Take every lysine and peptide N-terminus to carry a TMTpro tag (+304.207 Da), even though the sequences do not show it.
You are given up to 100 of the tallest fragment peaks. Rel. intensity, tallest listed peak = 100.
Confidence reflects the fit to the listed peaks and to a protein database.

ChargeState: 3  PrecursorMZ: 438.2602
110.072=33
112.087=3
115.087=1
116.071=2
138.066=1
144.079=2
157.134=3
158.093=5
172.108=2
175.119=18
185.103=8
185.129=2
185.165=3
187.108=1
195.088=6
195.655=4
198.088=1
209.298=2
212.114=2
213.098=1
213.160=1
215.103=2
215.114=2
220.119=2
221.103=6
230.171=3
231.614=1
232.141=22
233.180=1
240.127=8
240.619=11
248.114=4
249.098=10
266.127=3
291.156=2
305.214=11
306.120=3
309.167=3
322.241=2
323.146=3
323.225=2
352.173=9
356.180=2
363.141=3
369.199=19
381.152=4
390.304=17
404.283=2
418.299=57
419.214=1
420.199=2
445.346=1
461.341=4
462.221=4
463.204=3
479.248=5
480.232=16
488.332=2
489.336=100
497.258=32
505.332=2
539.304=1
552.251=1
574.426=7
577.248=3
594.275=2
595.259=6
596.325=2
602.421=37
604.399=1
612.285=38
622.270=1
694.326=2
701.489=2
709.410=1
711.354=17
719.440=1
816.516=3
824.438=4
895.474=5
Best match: IALVDQHGR [0.99]
Chemical formula: C51[13C]7H98N16[15N]2O16
Calculated mass: 1311.7584 Da
Intensity explained: 84%
Taxon: Homo sapiens
Order not fixed by the main ion series: none
Fragment assignments:
y1+: 175.119
y2+: 232.141
y3+: 369.199
y3++: 185.103
y4+: 497.258
y5+: 612.285
y6+: 711.354
y6++: 356.180
y7+: 824.438
y8+: 895.474
b1+: 418.299
b2+: 489.336
b3+: 602.421
b4+: 701.489
b5+: 816.516
y1-NH3+: 158.093
y2-NH3+: 215.114
y3-NH3+: 352.173
y4-H2O+: 479.248
y4-NH3+: 480.232
y4-NH3++: 240.619
y5-H2O+: 594.275
y5-NH3+: 595.259
y6-NH3+: 694.326
a1+: 390.304
a2+: 461.341
a3+: 574.426
int. AL-CO: 157.134
int. AL: 185.129
int. LV-CO: 185.165
int. VD-CO: 187.108
int. HG: 195.088
int. LV: 213.160
int. VD: 215.103
int. QH: 266.127
int. QHG: 323.146
int. DQH: 381.152
imm(H): 110.072
imm(R-NH3): 112.087
tag ion: 305.214

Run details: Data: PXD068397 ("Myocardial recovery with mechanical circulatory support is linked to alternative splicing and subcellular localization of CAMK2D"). organism=Homo sapiens. Digestion: trypsin. Instrument = Q Exactive HF-X. Multiply charged fragments may be listed at their singly charged m/z, since the data were charge-deconvoluted.